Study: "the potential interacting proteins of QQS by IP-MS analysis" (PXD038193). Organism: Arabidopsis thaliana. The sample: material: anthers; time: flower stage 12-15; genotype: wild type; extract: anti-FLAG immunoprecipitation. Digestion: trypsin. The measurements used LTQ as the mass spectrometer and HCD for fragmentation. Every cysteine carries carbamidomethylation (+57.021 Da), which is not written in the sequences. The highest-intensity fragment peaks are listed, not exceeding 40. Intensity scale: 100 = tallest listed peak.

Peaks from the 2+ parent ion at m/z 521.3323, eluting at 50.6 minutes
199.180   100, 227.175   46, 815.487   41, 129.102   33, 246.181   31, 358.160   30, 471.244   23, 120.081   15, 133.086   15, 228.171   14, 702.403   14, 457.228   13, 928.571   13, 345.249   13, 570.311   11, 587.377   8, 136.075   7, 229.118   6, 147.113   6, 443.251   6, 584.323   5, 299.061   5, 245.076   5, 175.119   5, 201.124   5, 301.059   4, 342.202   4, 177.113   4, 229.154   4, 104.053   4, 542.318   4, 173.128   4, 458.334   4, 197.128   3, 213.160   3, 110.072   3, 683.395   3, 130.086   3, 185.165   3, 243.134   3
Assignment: ILLDEIVKV - 99%
Mods: none | Elemental formula: C49H88N10O14 | Monoisotopic mass: 1040.6481 Da | Explained intensity: 74% | Bond coverage: 7 of 8 | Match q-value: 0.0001 | Protein match: Flavonol-3-O-rhamnosyltransferase (UGT78D1, Q9S9P6) | Protein positions: 445-453 | Protein's organism: Arabidopsis thaliana | Residues the ladder does not order: K8-V9
Peaks accounted for: 185.165 internal IV-CO; 199.180 a2; 201.124 internal LD-CO; 213.160 internal IV; 227.175 b2; 228.171 y2-H2O; 229.118 internal LD; 229.154 y2-NH3; 243.134 internal EI; 245.076 internal DE; 246.181 y2; 342.202 internal LLD; 345.249 y3; 358.160 internal LDE; 457.228 internal DEIV; 458.334 y4; 471.244 internal LLDE; 584.323 b5; 587.377 y5; 702.403 y6; 815.487 y7; 928.571 y8